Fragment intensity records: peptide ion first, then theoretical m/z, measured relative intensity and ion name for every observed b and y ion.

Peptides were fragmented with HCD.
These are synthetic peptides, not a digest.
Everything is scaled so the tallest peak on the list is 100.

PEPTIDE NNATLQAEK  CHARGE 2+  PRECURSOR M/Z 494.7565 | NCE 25
147.113 = 19 <y1>
229.093 = 71 <b2>
276.155 = 4 <y2>
300.130 = 34 <b3>
347.193 = 21 <y3>
401.178 = 9 <b4>
437.735 = 13 <y8++>
475.251 = 22 <y4>
588.335 = 47 <y5>
689.383 = 93 <y6>
760.420 = 100 <y7>
874.463 = 8 <y8>

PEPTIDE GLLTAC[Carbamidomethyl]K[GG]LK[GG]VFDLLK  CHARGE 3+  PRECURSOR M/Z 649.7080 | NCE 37
147.113 = 94 <y1>
171.113 = 91 <b2>
187.144 = 26 <y3++>
260.197 = 76 <y2>
284.197 = 35 <b3>
373.281 = 45 <y3>
385.245 = 13 <b4>
488.308 = 41 <y4>
635.376 = 92 <y5>
666.406 = 22 <y9++>
734.445 = 100 <y6>
746.421 = 34 <y10++>
781.940 = 28 <y11++>
832.464 = 29 <y12++>
844.464 = 67 <b13++>
889.006 = 15 <y13++>
976.583 = 91 <y7>
1089.667 = 69 <y8>
1331.805 = 18 <y9>

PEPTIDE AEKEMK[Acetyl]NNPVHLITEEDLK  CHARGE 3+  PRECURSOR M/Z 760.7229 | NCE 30
147.113 = 22 <y1>
201.087 = 7 <b2>
260.197 = 36 <y2>
329.182 = 3 <b3>
375.224 = 4 <y3>
458.225 = 10 <b4>
494.232 = 8 <b8++>
504.266 = 2 <y4>
549.295 = 19 <y9++>
589.265 = 3 <b5>
647.356 = 8 <y11++>
660.822 = 12 <b11++>
704.378 = 4 <y12++>
717.364 = 10 <b12++>
734.357 = 12 <y6>
759.371 = 2 <b6>
761.399 = 100 <y13++>
773.906 = 7 <b13++>
846.452 = 16 <y14++>
847.441 = 22 <y7>
911.972 = 17 <y15++>
960.525 = 19 <y8>
976.493 = 22 <y16++>
987.456 = 14 <b8>
1010.986 = 20 <b17++>
1040.541 = 3 <y17++>
1097.584 = 24 <y9>
1183.578 = 9 <b10>

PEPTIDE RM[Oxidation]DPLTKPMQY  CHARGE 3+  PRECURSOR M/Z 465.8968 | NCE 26
182.081 = 62 <y1>
210.089 = 3 <b3++>
258.615 = 13 <b4++>
304.144 = 3 <b2>
310.140 = 5 <y2>
315.157 = 2 <b5++>
365.681 = 3 <b6++>
419.171 = 74 <b3>
429.729 = 18 <b7++>
478.255 = 3 <b8++>
489.260 = 2 <y8++>
516.224 = 100 <b4>
538.233 = 21 <y4>
543.775 = 27 <b9++>
607.805 = 17 <b10++>
629.308 = 25 <b5>
666.328 = 8 <y5>
730.355 = 21 <b6>
767.376 = 39 <y6>
858.450 = 5 <b7>
880.460 = 2 <y7>

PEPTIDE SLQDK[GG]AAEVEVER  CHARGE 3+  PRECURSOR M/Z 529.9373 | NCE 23
175.119 = 8 <y1>
201.123 = 43 <b2>
266.640 = 4 <y4++>
304.162 = 14 <y2>
316.174 = 25 <y5++>
329.182 = 9 <b3>
380.695 = 5 <y6++>
403.230 = 39 <y3>
414.714 = 11 <b7++>
416.214 = 7 <y7++>
444.209 = 8 <b4>
451.733 = 4 <y8++>
479.235 = 24 <b8++>
528.770 = 18 <b9++>
532.273 = 100 <y4>
572.801 = 11 <y9++>
593.291 = 8 <b10++>
630.315 = 53 <y10++>
631.341 = 71 <y5>
686.347 = 52 <b5>
694.344 = 84 <y11++>
757.384 = 20 <b6>
760.384 = 49 <y6>
828.421 = 18 <b7>
831.421 = 20 <y7>
902.458 = 10 <y8>
957.464 = 31 <b8>
1056.532 = 4 <b9>

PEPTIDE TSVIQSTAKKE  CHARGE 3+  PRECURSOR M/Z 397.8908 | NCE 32
148.060 = 31 <y1>
189.087 = 51 <b2>
276.155 = 55 <y2>
288.155 = 9 <b3>
332.187 = 5 <y6++>
396.217 = 18 <y7++>
404.250 = 37 <y3>
452.759 = 36 <y8++>
475.287 = 22 <y4>
502.293 = 8 <y9++>
545.809 = 5 <y10++>
576.335 = 25 <y5>
663.367 = 100 <y6>
791.426 = 51 <y7>
904.510 = 23 <y8>

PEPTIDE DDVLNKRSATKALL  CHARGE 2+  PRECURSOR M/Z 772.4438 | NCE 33
132.102 = 6 <y1>
231.061 = 30 <b2>
245.186 = 14 <y2>
330.130 = 59 <b3>
443.214 = 8 <b4>
444.318 = 8 <y4>
550.788 = 5 <b10++>
551.341 = 3 <y10++>
607.883 = 6 <y11++>
614.836 = 75 <b11++>
650.354 = 98 <b12++>
657.417 = 22 <y12++>
706.896 = 100 <b13++>
714.930 = 11 <y13++>
859.536 = 6 <y8>
928.485 = 2 <b8>
987.631 = 5 <y9>
999.522 = 8 <b9>
1100.569 = 8 <b10>
1101.674 = 14 <y10>
1214.758 = 10 <y11>
1228.664 = 10 <b11>
1299.702 = 5 <b12>

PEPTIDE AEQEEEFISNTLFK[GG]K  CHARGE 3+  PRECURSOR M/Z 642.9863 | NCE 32
147.113 = 15 <y1>
201.087 = 51 <b2>
329.146 = 16 <b3>
375.729 = 1 <y5++>
389.251 = 59 <y2>
458.188 = 13 <b4>
476.267 = 4 <y7++>
532.809 = 3 <y8++>
536.319 = 99 <y3>
587.231 = 9 <b5>
606.343 = 2 <y9++>
649.403 = 56 <y4>
716.273 = 30 <b6>
750.451 = 43 <y5>
863.342 = 27 <b7>
863.936 = 2 <y13++>
864.494 = 30 <y6>
951.526 = 100 <y7>
976.426 = 5 <b8>
1064.610 = 19 <y8>
1211.678 = 10 <y9>
1340.721 = 3 <y10>
1469.763 = 3 <y11>

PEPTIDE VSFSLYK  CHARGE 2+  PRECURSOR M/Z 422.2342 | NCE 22
147.113 = 3 <y1>
187.108 = 29 <b2>
310.176 = 6 <y2>
329.184 = 4 <y5++>
372.700 = 1 <y6++>
423.260 = 3 <y3>
510.292 = 13 <y4>
657.361 = 74 <y5>
744.393 = 100 <y6>

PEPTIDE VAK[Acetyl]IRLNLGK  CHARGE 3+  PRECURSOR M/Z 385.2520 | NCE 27
147.113 = 4 <y1>
171.113 = 4 <b2>
204.134 = 8 <y2>
317.218 = 2 <y3>
341.218 = 2 <b3>
350.727 = 1 <y6++>
407.269 = 8 <y7++>
492.322 = 37 <y8++>
527.840 = 100 <y9++>
700.446 = 1 <y6>
813.531 = 3 <y7>
837.531 = 3 <b7>